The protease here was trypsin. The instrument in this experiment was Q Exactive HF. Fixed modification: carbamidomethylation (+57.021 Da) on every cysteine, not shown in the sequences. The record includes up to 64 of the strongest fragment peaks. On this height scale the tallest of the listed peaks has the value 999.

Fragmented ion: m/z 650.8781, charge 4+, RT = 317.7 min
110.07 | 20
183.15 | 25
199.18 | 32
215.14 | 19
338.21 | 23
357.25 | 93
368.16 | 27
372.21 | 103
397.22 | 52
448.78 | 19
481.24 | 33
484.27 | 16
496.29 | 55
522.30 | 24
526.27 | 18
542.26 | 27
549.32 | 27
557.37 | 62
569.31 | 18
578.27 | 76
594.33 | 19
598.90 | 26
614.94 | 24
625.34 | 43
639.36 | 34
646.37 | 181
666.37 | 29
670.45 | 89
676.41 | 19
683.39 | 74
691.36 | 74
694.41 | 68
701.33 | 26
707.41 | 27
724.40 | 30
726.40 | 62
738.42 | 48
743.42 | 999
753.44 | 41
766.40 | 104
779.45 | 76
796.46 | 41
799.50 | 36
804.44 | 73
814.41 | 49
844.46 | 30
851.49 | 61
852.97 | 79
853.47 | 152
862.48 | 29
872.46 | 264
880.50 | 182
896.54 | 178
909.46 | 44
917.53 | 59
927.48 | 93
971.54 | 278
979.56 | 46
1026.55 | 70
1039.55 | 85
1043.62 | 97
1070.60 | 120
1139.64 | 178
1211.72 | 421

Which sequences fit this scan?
{"LLTEHLGYLVLHPAFPEISLPIK": 0.99}

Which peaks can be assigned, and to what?
110.07 immonium H, 199.18 a2, 357.25 y3, 368.16 internal-TEH, 448.78 y8(2+), 481.24 internal-LTEH, 496.29 b13(3+), 522.30 y9(2+), 542.26 internal-PAFPE, 549.32 y10-17(2+), 557.37 y5, 594.33 b5, 646.37 p-18(4+), 666.37 y12-17(2+), 670.45 y6, 707.41 b6, 779.45 b14(2+), 799.50 y7, 852.97 b15(2+), 853.47 b15(2+) M+1, 896.54 y8, 927.48 b8, 1043.62 y9, 1139.64 b10, 1211.72 y11
Probably co-isolated: EILQPLWVVEPPNFLR, 3+, precursor 650.70. Ions: 484.27 b4, 694.41 b6, 743.42 y6, 872.46 y7, 880.50 b7, 971.54 y8, 979.56 b8, 1070.60 y9